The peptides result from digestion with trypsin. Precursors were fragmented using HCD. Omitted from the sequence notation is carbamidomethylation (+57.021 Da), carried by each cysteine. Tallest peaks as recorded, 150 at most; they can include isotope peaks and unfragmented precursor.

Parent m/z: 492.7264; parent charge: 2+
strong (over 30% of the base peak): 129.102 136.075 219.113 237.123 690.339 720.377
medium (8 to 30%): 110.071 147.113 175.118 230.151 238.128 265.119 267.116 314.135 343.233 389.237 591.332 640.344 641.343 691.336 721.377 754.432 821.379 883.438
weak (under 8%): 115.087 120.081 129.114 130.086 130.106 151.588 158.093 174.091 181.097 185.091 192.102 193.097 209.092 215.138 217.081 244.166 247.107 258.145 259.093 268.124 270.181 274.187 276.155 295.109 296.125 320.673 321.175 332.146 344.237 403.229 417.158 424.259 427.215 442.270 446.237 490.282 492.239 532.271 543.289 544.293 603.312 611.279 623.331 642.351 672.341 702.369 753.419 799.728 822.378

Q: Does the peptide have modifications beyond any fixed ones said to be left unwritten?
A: No, nothing to report.

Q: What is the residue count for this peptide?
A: 8 residues long.

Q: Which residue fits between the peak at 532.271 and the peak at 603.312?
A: The peaks are 71.041 apart, matching alanine (A) with residue mass 71.037.

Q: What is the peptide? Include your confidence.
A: YMSAEEVR, probability 0.99

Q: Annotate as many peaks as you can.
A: 175.118 y1, 274.187 y2, 403.229 y3, 532.271 y4, 603.312 y5, 690.339 y6, 821.379 y7, 295.109 b2, 158.093 y1-NH3, 267.116 a2, 417.158 internal SAEE, 129.114 immonium R, 136.075 immonium Y, 822.378 y7 iso1
Apparently also in the isolation window: TYETTLEK (2+, m/z 492.75): 147.113 y1, 265.119 b2, 276.155 y2, 389.237 y3, 490.282 y4, 591.332 y5, 720.377 y6, 883.438 y7